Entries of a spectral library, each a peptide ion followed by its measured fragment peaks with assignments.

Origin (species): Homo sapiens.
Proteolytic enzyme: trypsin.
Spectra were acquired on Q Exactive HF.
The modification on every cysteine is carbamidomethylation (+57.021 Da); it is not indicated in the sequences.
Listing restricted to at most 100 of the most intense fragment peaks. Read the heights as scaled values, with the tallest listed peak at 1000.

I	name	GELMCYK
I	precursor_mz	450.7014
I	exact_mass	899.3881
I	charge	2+
|Ion m/z|RA|Annotation|
|---:|---:|---:|
|102.055|78|immonium E|
|103.087|86||
|104.053|80|immonium M|
|110.071|171||
|115.902|63||
|117.292|65||
|120.081|94||
|129.066|70||
|129.102|1000|y1-H2O|
|130.086|403|y1-NH3|
|133.043|113|immonium C(cam)|
|136.075|335|immonium Y|
|141.066|555||
|147.015|69||
|147.112|518|y1|
|153.102|286||
|156.153|89||
|159.077|675|a2|
|169.132|63||
|170.321|64||
|171.112|91||
|175.119|312||
|185.165|301||
|187.071|377|b2|
|199.107|103||
|209.269|90||
|217.136|82||
|292.079|147|int. MC|
|296.105|165||
|306.020|104||
|310.174|161|y2|
|312.350|91||
|405.159|316|int. LMC|
|470.208|540|y3|
|574.217|90||
|601.247|544|y4|
|632.384|91||
|672.380|88||
|714.325|339|y5|
Chance of being right: 99%